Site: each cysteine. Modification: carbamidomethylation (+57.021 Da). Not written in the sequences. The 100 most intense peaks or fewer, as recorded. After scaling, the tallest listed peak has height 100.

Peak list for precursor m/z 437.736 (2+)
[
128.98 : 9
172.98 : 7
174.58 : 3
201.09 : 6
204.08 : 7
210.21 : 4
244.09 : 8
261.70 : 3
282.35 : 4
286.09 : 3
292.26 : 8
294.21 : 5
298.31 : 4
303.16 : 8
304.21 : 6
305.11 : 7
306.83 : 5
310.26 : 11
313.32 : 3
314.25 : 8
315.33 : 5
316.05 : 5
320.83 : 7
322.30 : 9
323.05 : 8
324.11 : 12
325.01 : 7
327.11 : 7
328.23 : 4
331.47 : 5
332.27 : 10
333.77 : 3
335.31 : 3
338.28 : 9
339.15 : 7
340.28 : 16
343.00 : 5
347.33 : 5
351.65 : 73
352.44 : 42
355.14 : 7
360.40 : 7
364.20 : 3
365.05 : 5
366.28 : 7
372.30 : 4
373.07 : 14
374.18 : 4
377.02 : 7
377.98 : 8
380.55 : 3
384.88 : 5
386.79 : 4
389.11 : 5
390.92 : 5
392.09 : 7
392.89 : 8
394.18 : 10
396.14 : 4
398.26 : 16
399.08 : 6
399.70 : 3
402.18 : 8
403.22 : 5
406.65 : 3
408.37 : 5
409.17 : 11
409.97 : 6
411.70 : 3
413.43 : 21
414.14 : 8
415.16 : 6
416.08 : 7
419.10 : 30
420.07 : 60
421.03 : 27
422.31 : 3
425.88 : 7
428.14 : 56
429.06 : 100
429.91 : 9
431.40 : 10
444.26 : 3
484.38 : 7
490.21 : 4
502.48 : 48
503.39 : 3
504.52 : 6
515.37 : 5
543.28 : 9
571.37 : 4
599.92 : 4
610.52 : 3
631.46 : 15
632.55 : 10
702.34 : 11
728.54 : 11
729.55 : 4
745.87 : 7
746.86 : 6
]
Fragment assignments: 332.27 is y3; 431.40 is y4; 502.48 is y5; 631.46 is y6; 702.34 is y7; 351.65 is y7(2+); 244.09 is b3; 373.07 is b4; 444.26 is b5; 543.28 is b6; 728.54 is b8; 429.06 is p-H2O(2+); 374.18 is b4 13C; 503.39 is y5 13C; 729.55 is b8 13C
Plausible peptides:
  GDAEAVKGK (high, 99%)
Mods: none
Molecular formula: C36H63N11O14
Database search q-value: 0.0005
Taxon: Mus musculus
Precursor neutral mass: 873.457 Da
Order taken from the database: G1-D2, K7-G8

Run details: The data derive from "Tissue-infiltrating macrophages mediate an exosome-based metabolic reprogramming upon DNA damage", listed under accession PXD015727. The sample was prepared from Mus musculus. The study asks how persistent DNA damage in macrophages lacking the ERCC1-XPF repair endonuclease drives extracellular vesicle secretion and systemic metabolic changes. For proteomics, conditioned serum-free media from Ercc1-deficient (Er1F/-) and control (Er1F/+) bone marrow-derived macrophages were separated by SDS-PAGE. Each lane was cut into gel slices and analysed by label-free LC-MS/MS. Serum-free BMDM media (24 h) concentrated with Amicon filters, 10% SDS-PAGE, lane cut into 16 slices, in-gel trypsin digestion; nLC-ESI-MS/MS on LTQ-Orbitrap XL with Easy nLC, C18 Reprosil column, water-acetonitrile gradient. Recorded for this sample: run type: fraction series; material: bone marrow-derived macrophage conditioned medium; medium: serum-free medium; time: 24 hours culture; extract: SDS-PAGE gel slices, in-gel trypsin digest. Protease for the digest: trypsin. MS2 resolution: low (0.5 m/z tolerance).